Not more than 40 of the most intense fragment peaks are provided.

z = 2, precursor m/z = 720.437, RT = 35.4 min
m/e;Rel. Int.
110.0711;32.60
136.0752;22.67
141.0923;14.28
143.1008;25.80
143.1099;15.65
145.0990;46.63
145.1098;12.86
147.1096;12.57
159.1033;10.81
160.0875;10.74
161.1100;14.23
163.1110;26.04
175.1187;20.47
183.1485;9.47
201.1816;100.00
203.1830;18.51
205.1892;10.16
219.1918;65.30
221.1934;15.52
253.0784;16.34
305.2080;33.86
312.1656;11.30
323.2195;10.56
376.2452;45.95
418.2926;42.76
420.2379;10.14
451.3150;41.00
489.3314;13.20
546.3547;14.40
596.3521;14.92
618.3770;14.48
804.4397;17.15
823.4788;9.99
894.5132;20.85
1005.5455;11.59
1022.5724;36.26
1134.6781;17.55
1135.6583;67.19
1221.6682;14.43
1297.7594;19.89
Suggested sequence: (itraq8)-LQAQVGPIGPR (0.99)
Modified residues: an iTRAQ 8-plex tag on the N-terminus
Elemental formula: C57[13C]7H110N19[15N]O17
Calculated mass: 1438.8563 Da
Explained intensity: 19%
Bond coverage: 5 of 10
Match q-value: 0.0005
Neutral mass: 1438.859 Da
Interpreted peaks: 175.1187 y1, 312.1656 y3-NH3, 418.2926 b1, 546.3547 b2, 596.3521 y6, 823.4788 y8, 894.5132 y9, 1005.5455 y10-NH3, 1022.5724 y10

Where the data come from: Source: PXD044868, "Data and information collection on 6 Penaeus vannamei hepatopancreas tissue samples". Taxonomy: Penaeus vannamei. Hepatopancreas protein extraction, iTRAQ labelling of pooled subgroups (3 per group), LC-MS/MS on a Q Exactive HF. Sample details: material: hepatopancreas; treatment: white spot syndrome virus infection; time: 12 h post infection. The proteins were cleaved with trypsin. Analysis was carried out on Q Exactive HF.